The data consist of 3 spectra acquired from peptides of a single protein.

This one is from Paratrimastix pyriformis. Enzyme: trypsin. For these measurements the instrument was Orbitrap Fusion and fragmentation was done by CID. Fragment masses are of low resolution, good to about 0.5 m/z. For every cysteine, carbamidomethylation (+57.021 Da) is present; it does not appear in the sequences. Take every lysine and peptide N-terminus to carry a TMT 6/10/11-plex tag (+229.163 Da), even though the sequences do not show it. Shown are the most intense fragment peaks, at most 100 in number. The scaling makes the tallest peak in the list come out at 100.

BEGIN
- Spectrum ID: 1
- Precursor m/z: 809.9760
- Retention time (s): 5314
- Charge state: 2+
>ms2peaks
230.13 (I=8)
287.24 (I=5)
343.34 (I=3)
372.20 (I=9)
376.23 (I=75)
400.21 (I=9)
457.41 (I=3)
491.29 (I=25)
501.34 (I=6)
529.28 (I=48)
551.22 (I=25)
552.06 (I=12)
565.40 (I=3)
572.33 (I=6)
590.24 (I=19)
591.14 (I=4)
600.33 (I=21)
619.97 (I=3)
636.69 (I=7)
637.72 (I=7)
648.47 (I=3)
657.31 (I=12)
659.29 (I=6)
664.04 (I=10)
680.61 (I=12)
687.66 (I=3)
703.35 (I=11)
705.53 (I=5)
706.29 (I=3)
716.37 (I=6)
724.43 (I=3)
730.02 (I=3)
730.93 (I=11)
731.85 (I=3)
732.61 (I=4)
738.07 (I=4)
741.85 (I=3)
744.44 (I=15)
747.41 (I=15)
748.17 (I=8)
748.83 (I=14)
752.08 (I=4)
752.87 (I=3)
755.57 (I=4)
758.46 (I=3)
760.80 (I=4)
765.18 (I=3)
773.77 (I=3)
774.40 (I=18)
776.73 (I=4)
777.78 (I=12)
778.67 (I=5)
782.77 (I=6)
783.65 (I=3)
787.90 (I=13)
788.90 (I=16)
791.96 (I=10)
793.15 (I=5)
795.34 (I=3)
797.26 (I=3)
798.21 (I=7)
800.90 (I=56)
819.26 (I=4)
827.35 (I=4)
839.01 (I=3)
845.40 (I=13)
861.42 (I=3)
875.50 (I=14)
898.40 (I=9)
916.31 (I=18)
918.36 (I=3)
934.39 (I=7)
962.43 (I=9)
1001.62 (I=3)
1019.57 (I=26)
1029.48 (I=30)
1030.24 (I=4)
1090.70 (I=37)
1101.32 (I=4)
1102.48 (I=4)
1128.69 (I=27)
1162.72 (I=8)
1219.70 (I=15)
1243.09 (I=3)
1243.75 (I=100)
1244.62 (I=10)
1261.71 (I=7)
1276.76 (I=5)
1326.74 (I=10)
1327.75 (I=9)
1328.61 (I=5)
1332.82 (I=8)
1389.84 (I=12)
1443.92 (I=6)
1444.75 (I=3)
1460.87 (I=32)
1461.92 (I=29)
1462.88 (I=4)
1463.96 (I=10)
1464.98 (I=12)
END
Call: GLEAGSTALVDK
Confidence in the match: firm, 99%
Runners-up: n/a
Fragment assignments:
376.23: y1
491.29: y2
590.24: y3
703.35: y4
774.40: y5
875.50: y6
962.43: y7
1019.57: y8
1090.70: y9
1219.70: y10
1332.82: y11
287.24: b1
400.21: b2
529.28: b3
600.33: b4
657.31: b5
744.44: b6
845.40: b7
916.31: b8
1029.48: b9
1128.69: b10
1243.75: b11
827.35: b7-H2O
898.40: b8-H2O
372.20: a2
501.34: a3
716.37: a6
800.90: precursor-H2O²⁺
591.14: y3 M+1
1244.62: b11 M+1

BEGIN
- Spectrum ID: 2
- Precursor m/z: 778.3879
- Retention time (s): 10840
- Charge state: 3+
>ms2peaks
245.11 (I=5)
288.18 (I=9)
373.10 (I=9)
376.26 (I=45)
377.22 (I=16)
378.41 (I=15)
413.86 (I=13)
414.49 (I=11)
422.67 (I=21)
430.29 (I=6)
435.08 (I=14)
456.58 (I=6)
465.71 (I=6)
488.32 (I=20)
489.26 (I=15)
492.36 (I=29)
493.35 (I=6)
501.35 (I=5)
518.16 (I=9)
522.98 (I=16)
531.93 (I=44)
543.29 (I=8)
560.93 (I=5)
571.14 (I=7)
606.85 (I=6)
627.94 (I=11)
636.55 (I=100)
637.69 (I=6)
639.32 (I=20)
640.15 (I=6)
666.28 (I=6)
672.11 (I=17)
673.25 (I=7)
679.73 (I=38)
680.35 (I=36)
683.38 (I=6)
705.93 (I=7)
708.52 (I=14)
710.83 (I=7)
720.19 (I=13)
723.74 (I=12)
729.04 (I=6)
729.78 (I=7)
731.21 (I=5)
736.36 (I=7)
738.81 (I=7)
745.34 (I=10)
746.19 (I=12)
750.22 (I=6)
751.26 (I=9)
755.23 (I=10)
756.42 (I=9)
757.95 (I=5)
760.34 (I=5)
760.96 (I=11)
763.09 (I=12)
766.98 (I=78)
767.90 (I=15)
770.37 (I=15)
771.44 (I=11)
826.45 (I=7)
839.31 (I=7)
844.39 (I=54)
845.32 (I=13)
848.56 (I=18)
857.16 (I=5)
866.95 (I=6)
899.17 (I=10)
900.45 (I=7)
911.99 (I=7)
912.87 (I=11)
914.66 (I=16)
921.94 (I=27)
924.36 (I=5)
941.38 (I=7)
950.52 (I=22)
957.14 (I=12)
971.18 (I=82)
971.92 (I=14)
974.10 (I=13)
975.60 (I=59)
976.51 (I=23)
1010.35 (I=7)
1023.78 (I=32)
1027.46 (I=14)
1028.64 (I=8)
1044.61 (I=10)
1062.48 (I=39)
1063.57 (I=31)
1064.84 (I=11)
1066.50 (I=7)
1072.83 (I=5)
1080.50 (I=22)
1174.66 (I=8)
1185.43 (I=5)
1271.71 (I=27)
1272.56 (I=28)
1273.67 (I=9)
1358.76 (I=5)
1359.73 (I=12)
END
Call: EALETAMSPFQEMFGFLR
Confidence in the match: firm, 99%
Runners-up: n/a
Fragment assignments:
288.18: y2
435.08: y3
492.36: y4
639.32: y5
770.37: y6
899.17: y7
1027.46: y8
1174.66: y9
1271.71: y10
636.55: y10²⁺
1358.76: y11
679.73: y11²⁺
430.29: b2
543.29: b3
844.39: b6
975.60: b7
1062.48: b8
531.93: b8²⁺
1023.78: b16²⁺
1080.50: b17²⁺
1010.35: y8-NH3
826.45: b6-H2O
745.34: y12²⁺ or a5
493.35: y4 M+1
640.15: y5 M+1
845.32: b6 M+1
976.51: b7 M+1
1028.64: y8 M+1
1063.57: b8 M+1

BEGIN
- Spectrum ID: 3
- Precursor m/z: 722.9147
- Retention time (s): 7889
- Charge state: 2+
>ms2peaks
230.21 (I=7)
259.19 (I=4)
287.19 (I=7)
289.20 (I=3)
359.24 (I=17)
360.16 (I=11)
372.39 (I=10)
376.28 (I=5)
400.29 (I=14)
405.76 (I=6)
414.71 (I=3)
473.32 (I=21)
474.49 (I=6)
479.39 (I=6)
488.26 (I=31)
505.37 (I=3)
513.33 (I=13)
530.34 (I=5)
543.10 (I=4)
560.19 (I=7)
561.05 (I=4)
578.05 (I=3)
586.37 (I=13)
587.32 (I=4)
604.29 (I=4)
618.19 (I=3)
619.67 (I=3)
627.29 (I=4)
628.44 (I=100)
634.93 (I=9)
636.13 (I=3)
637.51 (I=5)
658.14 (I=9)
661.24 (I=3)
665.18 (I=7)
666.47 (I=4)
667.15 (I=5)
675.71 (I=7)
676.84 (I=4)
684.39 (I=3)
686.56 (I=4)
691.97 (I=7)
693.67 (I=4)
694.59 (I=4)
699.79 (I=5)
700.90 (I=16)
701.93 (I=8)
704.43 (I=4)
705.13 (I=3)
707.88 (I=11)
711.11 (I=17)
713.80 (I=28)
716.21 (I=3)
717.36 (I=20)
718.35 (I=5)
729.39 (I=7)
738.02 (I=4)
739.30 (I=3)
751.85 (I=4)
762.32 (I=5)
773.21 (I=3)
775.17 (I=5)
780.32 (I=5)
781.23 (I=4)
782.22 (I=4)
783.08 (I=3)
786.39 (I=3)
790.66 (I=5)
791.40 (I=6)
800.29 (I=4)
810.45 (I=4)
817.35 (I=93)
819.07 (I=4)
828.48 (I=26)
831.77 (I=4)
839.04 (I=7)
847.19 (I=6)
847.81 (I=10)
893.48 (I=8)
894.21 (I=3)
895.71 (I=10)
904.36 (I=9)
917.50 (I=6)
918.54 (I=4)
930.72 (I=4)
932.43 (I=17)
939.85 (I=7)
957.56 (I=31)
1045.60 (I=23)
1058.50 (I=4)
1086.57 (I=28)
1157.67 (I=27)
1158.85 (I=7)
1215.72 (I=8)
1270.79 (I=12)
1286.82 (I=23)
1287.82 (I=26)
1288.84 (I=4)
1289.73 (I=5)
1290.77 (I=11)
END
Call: GILDTVEEAIR
Confidence in the match: firm, 99%
Runners-up: n/a
Fragment assignments:
359.24: y3
488.26: y4
817.35: y7
932.43: y8
1045.60: y9
287.19: b1
400.29: b2
513.33: b3
628.44: b4
729.39: b5
828.48: b6
957.56: b7
1086.57: b8
1157.67: b9
1270.79: b10
810.45: b6-H2O
259.19: a1
372.39: a2
713.80: precursor-H2O²⁺
1158.85: b9 M+1

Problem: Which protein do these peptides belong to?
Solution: Uncharacterized protein (PAPYR_1802, A0ABQ8US66).